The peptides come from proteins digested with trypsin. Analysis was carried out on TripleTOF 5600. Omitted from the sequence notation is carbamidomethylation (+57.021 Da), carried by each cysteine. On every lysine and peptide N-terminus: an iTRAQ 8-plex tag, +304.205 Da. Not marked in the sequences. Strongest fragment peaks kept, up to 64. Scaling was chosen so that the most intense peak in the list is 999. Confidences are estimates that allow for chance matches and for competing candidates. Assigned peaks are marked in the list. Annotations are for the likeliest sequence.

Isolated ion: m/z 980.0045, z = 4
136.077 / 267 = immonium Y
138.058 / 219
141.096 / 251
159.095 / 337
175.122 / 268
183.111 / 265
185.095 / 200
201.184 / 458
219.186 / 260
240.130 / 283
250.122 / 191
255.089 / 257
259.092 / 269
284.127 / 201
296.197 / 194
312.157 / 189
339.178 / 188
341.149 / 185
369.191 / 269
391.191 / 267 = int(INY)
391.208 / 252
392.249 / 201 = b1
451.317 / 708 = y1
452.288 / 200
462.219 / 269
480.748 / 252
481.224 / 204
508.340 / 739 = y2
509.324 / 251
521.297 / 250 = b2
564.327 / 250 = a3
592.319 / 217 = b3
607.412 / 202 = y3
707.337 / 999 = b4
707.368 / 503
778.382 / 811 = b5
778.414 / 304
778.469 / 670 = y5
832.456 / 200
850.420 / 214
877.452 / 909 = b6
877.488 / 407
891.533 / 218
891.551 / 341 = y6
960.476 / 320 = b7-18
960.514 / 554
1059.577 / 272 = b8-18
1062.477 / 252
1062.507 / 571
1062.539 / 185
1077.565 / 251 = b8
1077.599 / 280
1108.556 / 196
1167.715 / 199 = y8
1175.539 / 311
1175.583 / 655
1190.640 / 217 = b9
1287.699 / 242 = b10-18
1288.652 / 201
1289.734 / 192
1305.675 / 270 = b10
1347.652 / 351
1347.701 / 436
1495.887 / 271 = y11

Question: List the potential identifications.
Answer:
1. SEADAVTVLDGNQEGAFQWVTINYLLGNVGK - 99%